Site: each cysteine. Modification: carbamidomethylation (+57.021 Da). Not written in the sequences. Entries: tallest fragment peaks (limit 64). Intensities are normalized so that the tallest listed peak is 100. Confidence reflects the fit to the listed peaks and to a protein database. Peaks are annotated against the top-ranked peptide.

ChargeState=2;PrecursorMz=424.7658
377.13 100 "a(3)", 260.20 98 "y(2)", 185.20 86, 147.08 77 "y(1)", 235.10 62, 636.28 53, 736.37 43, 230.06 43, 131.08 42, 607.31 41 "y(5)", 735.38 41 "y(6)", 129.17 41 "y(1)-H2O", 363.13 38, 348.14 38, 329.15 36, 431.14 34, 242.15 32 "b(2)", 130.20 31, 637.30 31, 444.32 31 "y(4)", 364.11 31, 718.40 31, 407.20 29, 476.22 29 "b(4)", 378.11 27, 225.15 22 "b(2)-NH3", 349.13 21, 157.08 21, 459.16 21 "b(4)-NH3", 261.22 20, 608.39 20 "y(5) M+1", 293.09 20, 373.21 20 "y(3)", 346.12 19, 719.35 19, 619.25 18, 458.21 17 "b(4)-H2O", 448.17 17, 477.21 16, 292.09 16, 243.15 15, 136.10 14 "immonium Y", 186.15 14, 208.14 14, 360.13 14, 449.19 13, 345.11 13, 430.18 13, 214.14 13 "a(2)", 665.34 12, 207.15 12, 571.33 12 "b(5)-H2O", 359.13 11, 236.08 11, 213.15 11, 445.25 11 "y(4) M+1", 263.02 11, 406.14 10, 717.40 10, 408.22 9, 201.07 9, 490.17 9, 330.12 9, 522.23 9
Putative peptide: IQYAILK
Chance of being right: 99%
Modified residues: none
Calculated monoisotopic mass: 847.5167 Da
Mass error: +0.4 ppm
Matched intensity: 37%
Bonds covered: 6 of 6
Residues whose order the peaks leave open: none

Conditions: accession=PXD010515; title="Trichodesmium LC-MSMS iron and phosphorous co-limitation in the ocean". Origin (species): Trichodesmium erythraeum IMS101. Sample details: strain: IMS101. Protease used: trypsin. The instrument used was Orbitrap Fusion. Fragment tolerance: 0.5 m/z.